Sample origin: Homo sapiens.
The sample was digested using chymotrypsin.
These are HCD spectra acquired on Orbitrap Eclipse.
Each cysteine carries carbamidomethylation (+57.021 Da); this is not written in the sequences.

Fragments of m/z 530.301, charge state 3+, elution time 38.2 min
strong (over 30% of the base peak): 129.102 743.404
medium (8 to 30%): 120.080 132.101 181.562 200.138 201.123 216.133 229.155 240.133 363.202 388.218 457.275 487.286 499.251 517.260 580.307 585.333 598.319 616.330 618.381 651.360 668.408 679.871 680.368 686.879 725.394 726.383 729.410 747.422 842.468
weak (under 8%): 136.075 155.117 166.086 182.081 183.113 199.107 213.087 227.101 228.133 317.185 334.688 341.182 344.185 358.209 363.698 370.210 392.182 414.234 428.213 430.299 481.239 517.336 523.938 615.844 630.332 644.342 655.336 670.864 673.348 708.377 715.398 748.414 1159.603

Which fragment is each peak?
b3-H2O(2+) = 120.080, y1 = 132.101, b2-NH3 = 183.113, b2 = 200.138, int TV = 201.123, int SK = 216.133, int VQ = 228.133, b3-NH3 = 240.133, b7-H2O(2+) = 334.688, b4-NH3 = 341.182, b4 = 358.209, b8-H2O(2+) = 363.202, b8-NH3(2+) = 363.698, int TSKA = 388.218, y4 = 430.299, b5 = 457.275, y5 = 517.336, b12(2+) = 580.307, b6 = 585.333, y6 = 618.381, b13(2+) = 644.342, b14-H2O(2+) = 670.864, b14(2+) = 679.871, b14(2+)+i = 680.368, y14-NH3(2+) = 686.879, b8-H2O = 725.394, b8-NH3 = 726.383, b15(2+) = 729.410, b8 = 743.404, y7 = 747.422, b9 = 842.468, b12 = 1159.603

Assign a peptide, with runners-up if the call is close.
{"AKGTVQTGVETSKAVL": 0.98}